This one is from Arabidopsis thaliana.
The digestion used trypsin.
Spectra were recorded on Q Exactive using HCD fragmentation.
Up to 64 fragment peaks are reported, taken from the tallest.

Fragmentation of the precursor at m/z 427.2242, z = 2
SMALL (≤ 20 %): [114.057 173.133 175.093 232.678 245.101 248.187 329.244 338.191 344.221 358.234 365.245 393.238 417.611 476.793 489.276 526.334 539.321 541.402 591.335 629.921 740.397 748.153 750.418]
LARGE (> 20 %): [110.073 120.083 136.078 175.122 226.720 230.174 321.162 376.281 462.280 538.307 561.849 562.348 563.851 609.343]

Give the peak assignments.
114.057 is b1, 136.078 is imm. Y, 175.122 is y1, 245.101 is b2, 321.162 is y2-NH3, 338.191 is y2, 538.307 is y4, 591.335 is y5-H2O, 609.343 is y5, 740.397 is y6

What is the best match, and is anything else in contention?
{"(ac)-AMASLYR": 0.99}

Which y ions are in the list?
y1, y2, y4, y5 and y6.

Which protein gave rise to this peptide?
Glutathione gamma-glutamylcysteinyltransferase 1 (PCS1, Q9S7Z3), residues 2 to 8; number of other genes with the same peptide: 1.